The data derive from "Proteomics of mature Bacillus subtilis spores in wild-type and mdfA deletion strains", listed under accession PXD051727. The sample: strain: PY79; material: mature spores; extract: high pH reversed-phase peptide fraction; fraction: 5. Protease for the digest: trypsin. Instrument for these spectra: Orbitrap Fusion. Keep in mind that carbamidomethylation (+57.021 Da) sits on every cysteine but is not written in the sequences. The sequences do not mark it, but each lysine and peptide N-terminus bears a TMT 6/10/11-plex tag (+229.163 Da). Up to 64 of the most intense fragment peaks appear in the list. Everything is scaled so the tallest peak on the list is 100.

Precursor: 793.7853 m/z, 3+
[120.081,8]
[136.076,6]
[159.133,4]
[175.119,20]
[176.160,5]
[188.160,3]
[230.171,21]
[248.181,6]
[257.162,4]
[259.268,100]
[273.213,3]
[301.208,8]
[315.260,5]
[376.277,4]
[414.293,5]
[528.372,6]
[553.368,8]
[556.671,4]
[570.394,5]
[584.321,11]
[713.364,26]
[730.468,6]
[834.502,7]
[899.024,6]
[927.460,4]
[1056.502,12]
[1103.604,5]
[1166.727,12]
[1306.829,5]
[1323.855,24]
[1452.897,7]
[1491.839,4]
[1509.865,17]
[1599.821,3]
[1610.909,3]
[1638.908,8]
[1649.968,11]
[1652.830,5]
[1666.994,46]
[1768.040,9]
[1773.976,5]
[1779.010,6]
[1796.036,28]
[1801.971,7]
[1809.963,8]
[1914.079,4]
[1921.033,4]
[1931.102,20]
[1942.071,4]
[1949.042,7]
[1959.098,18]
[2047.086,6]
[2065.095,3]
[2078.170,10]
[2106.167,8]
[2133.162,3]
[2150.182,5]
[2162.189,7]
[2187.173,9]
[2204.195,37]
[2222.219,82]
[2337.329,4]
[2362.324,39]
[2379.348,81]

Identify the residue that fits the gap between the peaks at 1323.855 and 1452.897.
Difference 129.042, in line with glutamate (E) (residue mass 129.043).

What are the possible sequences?
ALRPIAKDEVDEYFVR (prob. 99%)

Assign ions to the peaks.
mz,ion
175.119,y_1
584.321,y_4
713.364,y_5
927.460,y_7
1056.502,y_8
1599.821,y_11
1809.963,y_13
301.208,b_1
414.293,b_2
570.394,b_3
1323.855,b_8
1452.897,b_9
1666.994,b_11
1796.036,b_12
1959.098,b_13
2106.167,b_14
257.162,y_2-NH3
1949.042,y_14-NH3
553.368,b_3-NH3
1306.829,b_8-NH3
1649.968,b_11-NH3
1779.010,b_12-NH3
1942.071,b_13-NH3
273.213,a_1
1768.040,a_12
1931.102,a_13
2078.170,a_14
2379.348,precursor
120.081,immonium F
136.076,immonium Y
230.171,whole tag

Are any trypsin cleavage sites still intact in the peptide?
Yes, 1; the enzyme did not cut after K7.

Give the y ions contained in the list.
y1, y4, y5, y7, y8, y11 and y13.

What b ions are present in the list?
b1, b2, b3, b8, b9, b11, b12, b13 and b14.